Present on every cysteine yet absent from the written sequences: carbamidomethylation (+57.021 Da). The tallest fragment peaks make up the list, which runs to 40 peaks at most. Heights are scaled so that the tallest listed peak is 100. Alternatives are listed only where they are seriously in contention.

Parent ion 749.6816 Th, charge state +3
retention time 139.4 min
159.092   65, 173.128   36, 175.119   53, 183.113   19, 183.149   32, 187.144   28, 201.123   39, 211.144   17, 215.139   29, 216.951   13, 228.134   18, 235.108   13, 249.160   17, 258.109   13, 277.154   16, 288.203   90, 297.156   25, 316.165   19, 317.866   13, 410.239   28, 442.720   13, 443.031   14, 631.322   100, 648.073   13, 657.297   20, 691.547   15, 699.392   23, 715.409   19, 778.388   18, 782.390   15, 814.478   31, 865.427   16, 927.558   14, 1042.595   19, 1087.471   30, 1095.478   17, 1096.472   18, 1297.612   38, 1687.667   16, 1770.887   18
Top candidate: YLEQVDQLYDDSFPMDIR (fairly high, 90%)
Molecular formula: C100H147N23O34S
Theoretical neutral mass: 2246.0201 Da
Intensity explained: 35%
Bonds covered: 7 of 17
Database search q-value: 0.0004
From protein: Signal transducer and activator of transcription (stat1a, A0A8C4GH99)
Species: Dicentrarchus labrax
Residues whose order the peaks leave open: Y1-L2, E3-Y9, P14-D16
Peaks accounted for:
m/z 175.119: y1
m/z 249.160: a2
m/z 277.154: b2
m/z 288.203: y2
m/z 316.165: y5 2+
m/z 631.322: y5
m/z 778.388: y6
m/z 865.427: y7
m/z 1095.478: y9
m/z 1096.472: y9 M+1

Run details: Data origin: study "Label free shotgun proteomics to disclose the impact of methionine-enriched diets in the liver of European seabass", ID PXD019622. Organism of origin: Dicentrarchus labrax. Sample details: material: liver; time: 85 days of feeding. Proteolysis: trypsin. Mass spectrometer used: Q Exactive.